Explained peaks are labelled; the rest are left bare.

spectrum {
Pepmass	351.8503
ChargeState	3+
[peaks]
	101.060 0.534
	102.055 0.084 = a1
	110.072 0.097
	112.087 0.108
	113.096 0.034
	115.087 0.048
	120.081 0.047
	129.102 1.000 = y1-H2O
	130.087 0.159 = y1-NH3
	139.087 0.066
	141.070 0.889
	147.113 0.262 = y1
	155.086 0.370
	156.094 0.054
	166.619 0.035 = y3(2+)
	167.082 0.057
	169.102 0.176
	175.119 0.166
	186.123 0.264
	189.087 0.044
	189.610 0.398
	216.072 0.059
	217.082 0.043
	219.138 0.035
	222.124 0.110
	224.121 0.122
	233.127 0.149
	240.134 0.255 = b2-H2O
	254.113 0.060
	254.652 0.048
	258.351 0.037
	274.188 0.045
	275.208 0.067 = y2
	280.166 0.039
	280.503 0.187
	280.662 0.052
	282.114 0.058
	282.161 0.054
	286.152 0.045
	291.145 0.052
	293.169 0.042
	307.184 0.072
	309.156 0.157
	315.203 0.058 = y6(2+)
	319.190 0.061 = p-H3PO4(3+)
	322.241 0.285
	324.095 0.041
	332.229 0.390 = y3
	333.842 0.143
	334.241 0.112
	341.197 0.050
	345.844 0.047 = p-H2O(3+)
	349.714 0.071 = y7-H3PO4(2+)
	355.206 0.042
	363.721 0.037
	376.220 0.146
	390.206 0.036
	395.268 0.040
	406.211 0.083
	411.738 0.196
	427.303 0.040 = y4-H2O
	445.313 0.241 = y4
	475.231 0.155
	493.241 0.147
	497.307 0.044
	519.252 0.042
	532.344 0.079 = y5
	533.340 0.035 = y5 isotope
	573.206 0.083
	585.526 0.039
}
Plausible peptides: {"EKS(+79.97)PSLGKK": "firm, 98%"}
Chemical formula: C42H77N12O17P
Monoisotopic mass: 1052.5267 Da
Matched intensity: 31%
Bond coverage: 6 of 8
Neutral mass: 1052.529 Da
Order not shown by the fragments: E1-S3

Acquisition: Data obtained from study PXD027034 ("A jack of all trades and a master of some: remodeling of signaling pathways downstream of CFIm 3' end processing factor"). The specimen is from Homo sapiens. Sample details: material: cultured cells (cell line). The mass spectrometer used for acquisition was Q Exactive HF.